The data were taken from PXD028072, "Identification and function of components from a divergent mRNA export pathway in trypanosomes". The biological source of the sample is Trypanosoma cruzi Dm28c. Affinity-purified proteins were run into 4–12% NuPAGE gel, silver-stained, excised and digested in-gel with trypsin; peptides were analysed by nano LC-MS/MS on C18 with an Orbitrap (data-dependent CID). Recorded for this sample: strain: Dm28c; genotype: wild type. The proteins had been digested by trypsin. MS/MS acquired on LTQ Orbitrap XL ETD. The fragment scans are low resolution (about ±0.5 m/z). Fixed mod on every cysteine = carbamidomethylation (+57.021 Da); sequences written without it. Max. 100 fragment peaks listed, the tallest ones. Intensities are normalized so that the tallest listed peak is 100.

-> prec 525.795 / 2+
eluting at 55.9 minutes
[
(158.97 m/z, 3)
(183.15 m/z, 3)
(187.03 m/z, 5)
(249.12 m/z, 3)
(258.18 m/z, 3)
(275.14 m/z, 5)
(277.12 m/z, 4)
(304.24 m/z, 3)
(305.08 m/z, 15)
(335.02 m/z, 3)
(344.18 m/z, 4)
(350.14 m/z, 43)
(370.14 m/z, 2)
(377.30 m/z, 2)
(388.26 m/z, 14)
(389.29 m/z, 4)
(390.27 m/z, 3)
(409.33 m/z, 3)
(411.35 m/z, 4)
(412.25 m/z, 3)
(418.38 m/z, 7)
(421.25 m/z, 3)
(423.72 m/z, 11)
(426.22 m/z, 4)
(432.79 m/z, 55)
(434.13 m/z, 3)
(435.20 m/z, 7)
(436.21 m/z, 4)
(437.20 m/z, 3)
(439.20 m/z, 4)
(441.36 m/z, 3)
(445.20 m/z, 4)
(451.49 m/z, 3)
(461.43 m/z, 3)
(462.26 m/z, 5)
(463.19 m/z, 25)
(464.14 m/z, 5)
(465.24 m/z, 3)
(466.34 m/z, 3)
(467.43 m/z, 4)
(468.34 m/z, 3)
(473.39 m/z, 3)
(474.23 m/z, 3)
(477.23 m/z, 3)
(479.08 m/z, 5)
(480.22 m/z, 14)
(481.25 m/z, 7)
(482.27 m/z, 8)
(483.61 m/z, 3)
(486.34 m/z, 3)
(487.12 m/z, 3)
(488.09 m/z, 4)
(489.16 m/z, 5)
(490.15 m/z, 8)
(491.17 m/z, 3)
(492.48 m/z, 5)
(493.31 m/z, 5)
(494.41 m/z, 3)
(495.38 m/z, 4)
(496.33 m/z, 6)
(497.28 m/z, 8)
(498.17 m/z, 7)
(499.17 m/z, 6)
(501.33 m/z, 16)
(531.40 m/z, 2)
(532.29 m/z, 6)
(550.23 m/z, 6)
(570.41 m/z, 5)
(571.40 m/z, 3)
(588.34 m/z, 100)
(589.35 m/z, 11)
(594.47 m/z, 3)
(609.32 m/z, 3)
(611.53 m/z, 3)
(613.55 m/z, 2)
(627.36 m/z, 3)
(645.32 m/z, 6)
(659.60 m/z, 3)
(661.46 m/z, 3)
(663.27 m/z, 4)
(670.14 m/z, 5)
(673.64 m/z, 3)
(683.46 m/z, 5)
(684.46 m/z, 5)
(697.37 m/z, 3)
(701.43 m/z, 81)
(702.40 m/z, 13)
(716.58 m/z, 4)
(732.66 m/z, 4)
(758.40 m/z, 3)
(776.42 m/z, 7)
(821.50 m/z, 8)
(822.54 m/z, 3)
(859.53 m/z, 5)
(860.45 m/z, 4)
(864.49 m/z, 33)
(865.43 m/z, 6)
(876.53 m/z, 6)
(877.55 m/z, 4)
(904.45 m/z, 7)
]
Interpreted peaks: 187.03 -> b2; 275.14 -> y2; 350.14 -> b3; 388.26 -> y3; 389.29 -> y3 M+1; 423.72 -> y7-H2O²⁺; 432.79 -> y7²⁺; 445.20 -> b4-H2O; 463.19 -> b4; 464.14 -> b4 M+1; 501.33 -> y4; 532.29 -> b5-H2O; 550.23 -> b5; 588.34 -> y5; 589.35 -> y5 M+1; 645.32 -> b6-H2O; 663.27 -> b6; 683.46 -> y6-H2O; 701.43 -> y6; 702.40 -> y6 M+1; 758.40 -> b7-H2O; 776.42 -> b7; 864.49 -> y7; 865.43 -> y7 M+1; 904.45 -> b8
Proposed peptides:
- DAYLSLLQK	99%
Modifications: none
Elemental formula: C48H79N11O15
Share of listed intensity explained: 60%
Cleavages seen: 7 of 8
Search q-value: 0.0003
Protein's organism: Trypanosoma cruzi
Precursor neutral mass: 1049.575 Da
Order taken from the database: D1-A2